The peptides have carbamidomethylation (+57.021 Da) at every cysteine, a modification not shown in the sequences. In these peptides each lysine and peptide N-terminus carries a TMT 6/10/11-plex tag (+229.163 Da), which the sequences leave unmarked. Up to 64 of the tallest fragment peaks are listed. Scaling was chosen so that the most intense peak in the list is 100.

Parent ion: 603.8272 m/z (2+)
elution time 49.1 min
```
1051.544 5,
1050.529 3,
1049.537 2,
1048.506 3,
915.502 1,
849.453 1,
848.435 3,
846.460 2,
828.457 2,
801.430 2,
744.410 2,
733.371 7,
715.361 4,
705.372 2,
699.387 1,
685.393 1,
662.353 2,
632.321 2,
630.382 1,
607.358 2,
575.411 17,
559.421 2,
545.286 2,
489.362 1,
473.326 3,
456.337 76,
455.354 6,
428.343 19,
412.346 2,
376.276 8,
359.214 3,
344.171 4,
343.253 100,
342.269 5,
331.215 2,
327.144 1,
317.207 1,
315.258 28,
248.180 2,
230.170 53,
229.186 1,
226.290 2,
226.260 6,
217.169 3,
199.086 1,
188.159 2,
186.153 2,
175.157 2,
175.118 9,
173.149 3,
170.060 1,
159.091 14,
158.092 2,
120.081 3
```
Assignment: EWSTIWR
Conf.: fairly high
Molecular formula: C54[13C]4H84N13[15N]O14
Matched intensity: 26%
Taxon: Homo sapiens
Residues the ladder does not order: none
Annotated peaks: y1-NH3 = 158.092, immonium W = 159.091, y1 = 175.118, whole tag = 230.170, a1 = 331.215, y2-NH3 = 344.171, b1 = 359.214, b2 = 545.286, b3 = 632.321, y5 = 662.353, a4 = 705.372, b4-H2O = 715.361, b4 = 733.371, b5-H2O = 828.457, b5 = 846.460, y6 = 848.435

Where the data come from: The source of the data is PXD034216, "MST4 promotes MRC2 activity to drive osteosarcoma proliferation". The sample material stems from Homo sapiens. Experimental condition: strain: SaOS-2; material: osteosarcoma cells; tmt mix: MST4 overexpression and empty vector control, three replicates each. Cleavage enzyme: trypsin. Recorded with HCD fragmentation (instrument: Orbitrap Fusion).